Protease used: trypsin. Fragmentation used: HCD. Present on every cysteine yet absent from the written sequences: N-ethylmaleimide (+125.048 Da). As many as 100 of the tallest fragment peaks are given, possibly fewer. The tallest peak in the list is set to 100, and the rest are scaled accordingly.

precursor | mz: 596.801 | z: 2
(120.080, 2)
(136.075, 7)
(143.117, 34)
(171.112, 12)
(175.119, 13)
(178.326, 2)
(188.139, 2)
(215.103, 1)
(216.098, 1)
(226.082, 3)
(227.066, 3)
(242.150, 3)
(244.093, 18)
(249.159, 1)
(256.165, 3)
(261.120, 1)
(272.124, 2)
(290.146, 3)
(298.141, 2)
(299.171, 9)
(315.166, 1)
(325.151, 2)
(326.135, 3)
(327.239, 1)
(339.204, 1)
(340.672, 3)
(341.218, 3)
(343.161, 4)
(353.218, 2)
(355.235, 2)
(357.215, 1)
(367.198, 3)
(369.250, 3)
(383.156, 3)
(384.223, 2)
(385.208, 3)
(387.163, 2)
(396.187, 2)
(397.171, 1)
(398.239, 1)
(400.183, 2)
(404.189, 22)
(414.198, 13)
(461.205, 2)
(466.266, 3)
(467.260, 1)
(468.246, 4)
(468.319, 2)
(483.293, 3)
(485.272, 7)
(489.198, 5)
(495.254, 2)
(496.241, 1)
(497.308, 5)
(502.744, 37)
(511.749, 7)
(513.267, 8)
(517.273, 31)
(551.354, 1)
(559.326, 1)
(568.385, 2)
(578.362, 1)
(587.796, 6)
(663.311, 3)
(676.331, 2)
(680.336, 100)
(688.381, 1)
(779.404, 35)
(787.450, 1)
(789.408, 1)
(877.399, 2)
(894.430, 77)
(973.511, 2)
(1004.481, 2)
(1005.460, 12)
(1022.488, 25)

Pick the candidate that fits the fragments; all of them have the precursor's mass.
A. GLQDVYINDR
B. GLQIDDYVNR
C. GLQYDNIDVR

The peptide is GLQDVYINDR (A). Matched b and y ions: 16 for A, 6 for B and 6 for C.

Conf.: 99%
Fragment annotation:
m/z 680.336: y5
m/z 894.430: y7
m/z 502.744: y8-H2O^2
m/z 779.404: y6
m/z 143.117: a2
m/z 517.273: y4
m/z 1022.488: y8
m/z 404.189: y3
m/z 244.093: int QD
m/z 414.198: b4
m/z 175.119: y1
m/z 1005.460: y8-NH3
m/z 171.112: b2
m/z 299.171: b3
m/z 513.267: b5
m/z 485.272: a5
m/z 136.075: immonium Y
m/z 511.749: y8^2
m/z 587.796: prec-H2O^2
m/z 343.161: int QDV
m/z 242.150: int LQ
m/z 340.672: y5^2
m/z 290.146: y2
m/z 663.311: y5-NH3
m/z 387.163: y3-NH3
m/z 877.399: y7-NH3
m/z 396.187: b4-H2O
m/z 676.331: b6
m/z 495.254: b5-H2O
m/z 1004.481: y8-H2O
m/z 397.171: b4-NH3
m/z 496.241: b5-NH3
m/z 216.098: int QD-CO
m/z 789.408: b7
m/z 215.103: int DV